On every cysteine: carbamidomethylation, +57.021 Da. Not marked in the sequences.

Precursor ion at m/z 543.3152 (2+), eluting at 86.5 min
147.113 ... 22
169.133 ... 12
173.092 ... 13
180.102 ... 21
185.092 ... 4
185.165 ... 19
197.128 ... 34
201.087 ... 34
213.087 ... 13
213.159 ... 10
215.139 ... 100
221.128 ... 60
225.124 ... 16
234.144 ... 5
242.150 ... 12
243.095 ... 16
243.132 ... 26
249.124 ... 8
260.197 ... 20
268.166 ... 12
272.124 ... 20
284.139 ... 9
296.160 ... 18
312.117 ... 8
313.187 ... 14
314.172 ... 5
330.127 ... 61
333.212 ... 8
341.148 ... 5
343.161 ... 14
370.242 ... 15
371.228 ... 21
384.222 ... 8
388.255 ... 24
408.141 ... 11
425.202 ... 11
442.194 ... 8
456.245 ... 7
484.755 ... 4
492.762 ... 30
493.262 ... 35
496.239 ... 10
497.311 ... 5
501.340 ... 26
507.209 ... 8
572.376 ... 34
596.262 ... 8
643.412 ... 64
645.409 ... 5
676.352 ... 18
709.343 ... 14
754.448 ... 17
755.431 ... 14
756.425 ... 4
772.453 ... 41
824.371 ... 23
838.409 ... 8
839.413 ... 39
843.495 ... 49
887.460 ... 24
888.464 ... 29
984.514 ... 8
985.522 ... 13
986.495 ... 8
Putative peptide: ELAEAAIQLK
Probability: 99%
Chemical formula: C48H84N12O16
Theoretical neutral mass: 1084.6128 Da
Mass error: +2.8 ppm
Share of listed intensity explained: 51%
Cleavages seen: 8 of 9
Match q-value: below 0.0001
From protein: Na/Pi-cotransporter family protein (B9G79_08085, A0A1Z3N7S0)
Protein positions: 469-478
Stretches of unproven order: E1-L2
Peak labels: 147.113 -> y1; 173.092 -> internal AE-CO; 201.087 -> internal AE; 215.139 -> a2; 225.124 -> b2-H2O; 242.150 -> internal IQ; 243.132 -> b2; 260.197 -> y2; 272.124 -> internal AEA; 296.160 -> b3-H2O; 313.187 -> internal AIQ; 314.172 -> b3; 343.161 -> internal AEAA; 370.242 -> y3-H2O; 371.228 -> y3-NH3; 384.222 -> internal AAIQ; 388.255 -> y3; 425.202 -> b4-H2O; 496.239 -> b5-H2O; 501.340 -> y4; 572.376 -> y5; 643.412 -> y6; 754.448 -> y7-H2O; 755.431 -> y7-NH3; 772.453 -> y7; 843.495 -> y8

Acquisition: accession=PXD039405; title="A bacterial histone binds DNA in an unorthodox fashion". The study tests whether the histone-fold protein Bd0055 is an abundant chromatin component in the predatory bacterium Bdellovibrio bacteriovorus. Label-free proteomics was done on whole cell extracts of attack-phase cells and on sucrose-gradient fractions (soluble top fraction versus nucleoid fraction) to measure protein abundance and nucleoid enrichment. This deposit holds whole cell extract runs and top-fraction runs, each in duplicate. Digestion of the proteins employed trypsin. The fragmentation method was HCD.